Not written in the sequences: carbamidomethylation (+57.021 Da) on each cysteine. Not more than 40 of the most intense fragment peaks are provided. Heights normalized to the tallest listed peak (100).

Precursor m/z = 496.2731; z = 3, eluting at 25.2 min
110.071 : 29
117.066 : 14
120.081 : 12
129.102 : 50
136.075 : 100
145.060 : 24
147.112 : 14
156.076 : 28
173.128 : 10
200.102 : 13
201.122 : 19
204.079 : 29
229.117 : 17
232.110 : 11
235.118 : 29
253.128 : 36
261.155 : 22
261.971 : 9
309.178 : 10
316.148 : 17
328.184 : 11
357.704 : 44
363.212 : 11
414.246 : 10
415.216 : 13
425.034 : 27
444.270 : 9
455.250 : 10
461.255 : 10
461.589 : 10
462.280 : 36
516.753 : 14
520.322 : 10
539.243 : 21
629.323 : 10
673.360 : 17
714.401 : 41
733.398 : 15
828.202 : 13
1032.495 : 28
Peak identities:
110.071	immonium H
117.066	a2
145.060	b2
156.076	y1
235.118	y2-H2O
253.128	y2
309.178	y5++
316.148	internal-SDI
328.184	internal-DIV
357.704	y6++
363.212	internal-PHK
414.246	y7++
415.216	internal-SDIV
462.280	y4-H2O
520.322	y9++
714.401	y6
Sequence: SGTSDIVLPHKVPH
Certainty: firm
Molecular formula: C66H107N19O20
Error: +2.3 ppm
Backbone bonds with an ion: 7 of 13
Measured neutral mass: 1485.797 Da
Cleavage: one end was not made by the enzyme
Order not fixed by the main ion series: S1-G2, T3-D5, I6-V7, H10-V12

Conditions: Organism: Actinia fragacea. The sample was digested using trypsin. The peptides were measured on Q Exactive HF.